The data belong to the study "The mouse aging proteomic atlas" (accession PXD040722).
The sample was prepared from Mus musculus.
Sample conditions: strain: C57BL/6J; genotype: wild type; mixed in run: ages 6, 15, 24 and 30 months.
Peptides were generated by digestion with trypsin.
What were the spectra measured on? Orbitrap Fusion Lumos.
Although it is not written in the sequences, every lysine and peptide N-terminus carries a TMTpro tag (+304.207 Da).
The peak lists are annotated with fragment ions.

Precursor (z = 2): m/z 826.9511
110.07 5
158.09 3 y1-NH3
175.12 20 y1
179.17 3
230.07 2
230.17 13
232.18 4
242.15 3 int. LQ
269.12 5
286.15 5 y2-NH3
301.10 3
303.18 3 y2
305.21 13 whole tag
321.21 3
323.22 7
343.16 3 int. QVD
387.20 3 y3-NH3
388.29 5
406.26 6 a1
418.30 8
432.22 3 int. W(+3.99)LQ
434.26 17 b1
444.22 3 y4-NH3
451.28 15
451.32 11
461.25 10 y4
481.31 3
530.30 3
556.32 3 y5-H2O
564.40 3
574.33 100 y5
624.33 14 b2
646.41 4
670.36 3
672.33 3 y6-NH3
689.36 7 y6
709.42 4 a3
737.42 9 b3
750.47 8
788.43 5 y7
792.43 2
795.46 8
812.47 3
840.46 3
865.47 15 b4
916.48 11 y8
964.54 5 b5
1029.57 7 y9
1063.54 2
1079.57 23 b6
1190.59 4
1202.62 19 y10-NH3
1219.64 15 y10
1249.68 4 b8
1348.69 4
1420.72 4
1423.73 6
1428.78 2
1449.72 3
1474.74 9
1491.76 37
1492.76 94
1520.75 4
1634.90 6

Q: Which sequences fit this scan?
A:
#1 EW(+3.99)LQVDLGTQR - 90%

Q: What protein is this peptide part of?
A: Lactadherin (Mfge8, P21956), residues 365 to 375.

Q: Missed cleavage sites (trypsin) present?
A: No, none.

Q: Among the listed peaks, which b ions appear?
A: b1, b2, b3, b4, b5, b6 and b8.